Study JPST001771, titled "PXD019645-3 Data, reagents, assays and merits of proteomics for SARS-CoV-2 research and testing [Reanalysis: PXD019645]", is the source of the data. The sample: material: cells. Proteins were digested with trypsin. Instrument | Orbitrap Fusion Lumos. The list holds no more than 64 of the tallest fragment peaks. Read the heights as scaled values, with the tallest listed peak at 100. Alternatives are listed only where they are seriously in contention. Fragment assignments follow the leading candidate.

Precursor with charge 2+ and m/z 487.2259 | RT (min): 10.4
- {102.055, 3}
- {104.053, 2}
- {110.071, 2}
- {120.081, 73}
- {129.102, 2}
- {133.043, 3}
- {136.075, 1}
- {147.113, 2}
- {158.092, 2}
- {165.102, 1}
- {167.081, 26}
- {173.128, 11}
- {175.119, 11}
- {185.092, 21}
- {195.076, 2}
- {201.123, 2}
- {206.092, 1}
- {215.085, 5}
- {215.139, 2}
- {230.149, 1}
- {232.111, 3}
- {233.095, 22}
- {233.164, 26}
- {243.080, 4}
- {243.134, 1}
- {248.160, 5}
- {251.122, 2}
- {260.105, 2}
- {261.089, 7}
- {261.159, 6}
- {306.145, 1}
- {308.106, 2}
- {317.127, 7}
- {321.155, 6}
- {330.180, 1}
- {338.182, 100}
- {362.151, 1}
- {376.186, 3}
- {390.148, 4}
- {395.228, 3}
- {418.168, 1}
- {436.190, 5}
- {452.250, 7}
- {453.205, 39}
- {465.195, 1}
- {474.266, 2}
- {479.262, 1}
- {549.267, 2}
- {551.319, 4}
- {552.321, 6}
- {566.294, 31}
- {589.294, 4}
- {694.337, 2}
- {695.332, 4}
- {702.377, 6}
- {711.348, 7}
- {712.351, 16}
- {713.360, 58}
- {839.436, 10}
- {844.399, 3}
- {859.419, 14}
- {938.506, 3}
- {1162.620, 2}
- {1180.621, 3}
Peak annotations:
ion	m/z
y1	175.12
y2	338.18
y3	453.21
y4	566.29
y5	713.36
y6	844.40
b2	261.09
y1-17	158.09
y2-17	321.16
y4-17	549.27
b2-18	243.08
b3-18	390.15
a1	102.06
a2	233.10
FL-28 internal	233.16
FL internal	261.16
FLD internal	376.19
immonium M	104.05
immonium F	120.08
immonium Y	136.08
Interpretation: EMFLDYR
Posterior probability: 99%
Molecular formula: C44H64N10O13S
Theoretical neutral mass: 972.4375 Da
Backbone bonds with an ion: 6 of 6
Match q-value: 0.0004
Measured neutral mass: 972.437 Da
Stretches of unproven order: none